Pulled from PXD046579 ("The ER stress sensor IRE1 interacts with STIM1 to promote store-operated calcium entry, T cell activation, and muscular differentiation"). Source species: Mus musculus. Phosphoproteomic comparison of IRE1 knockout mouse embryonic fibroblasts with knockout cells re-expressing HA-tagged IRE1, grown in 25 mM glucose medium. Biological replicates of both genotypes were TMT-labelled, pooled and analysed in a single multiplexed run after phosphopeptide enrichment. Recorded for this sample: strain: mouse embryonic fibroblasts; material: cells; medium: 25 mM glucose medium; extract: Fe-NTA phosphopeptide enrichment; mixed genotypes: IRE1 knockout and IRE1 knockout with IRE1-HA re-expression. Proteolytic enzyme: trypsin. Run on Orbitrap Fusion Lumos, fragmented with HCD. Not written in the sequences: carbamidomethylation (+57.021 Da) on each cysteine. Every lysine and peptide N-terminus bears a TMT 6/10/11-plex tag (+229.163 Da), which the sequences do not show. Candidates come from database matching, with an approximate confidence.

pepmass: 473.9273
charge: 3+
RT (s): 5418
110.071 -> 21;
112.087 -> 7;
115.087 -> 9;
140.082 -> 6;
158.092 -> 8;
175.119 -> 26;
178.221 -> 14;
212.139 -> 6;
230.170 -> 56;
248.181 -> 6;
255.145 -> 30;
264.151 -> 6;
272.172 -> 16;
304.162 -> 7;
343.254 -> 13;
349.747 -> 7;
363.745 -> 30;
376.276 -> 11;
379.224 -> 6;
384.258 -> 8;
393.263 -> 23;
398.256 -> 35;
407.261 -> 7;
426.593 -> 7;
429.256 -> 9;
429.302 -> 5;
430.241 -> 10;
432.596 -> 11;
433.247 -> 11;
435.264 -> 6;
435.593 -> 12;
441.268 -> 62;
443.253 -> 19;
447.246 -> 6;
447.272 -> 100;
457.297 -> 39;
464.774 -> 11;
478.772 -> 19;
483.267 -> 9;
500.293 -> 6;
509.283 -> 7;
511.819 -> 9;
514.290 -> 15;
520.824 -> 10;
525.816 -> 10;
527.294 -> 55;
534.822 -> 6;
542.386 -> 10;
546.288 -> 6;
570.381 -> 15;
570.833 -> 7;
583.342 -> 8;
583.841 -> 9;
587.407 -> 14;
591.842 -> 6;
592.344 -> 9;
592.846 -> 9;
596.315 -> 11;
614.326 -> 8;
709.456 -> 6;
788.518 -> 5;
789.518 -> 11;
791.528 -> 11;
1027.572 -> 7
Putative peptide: LNLRS[+79.9663]PGTPR (0.99)
Mods: phosphorylation on S5; Formula: C55[13C]4H104N18[15N]O19P; Monoisotopic mass: 1418.7598 Da; Mass error: +0.2 ppm; Organism: Mus musculus; Precursor neutral mass: 1418.760 Da; Order taken from the database: G7-T8
Fragment ions: 112.09 immonium R-NH3, 158.09 y1-NH3, 175.12 y1, 230.17 tag ion, 255.15 y2-NH3, 264.15 y5++, 272.17 y2, 343.25 b1, 363.75 b4++, 398.26 b5-H3PO4++, 429.30 a2, 430.24 y4, 441.27 precursor-H3PO4+++, 447.25 b5++, 457.30 b2, 509.28 y5-H2O, 525.82 b8-H3PO4++, 527.29 y5, 542.39 a3, 570.38 b3, 596.32 y6-H3PO4, 614.33 b9-H2O++, 709.46 b4-NH3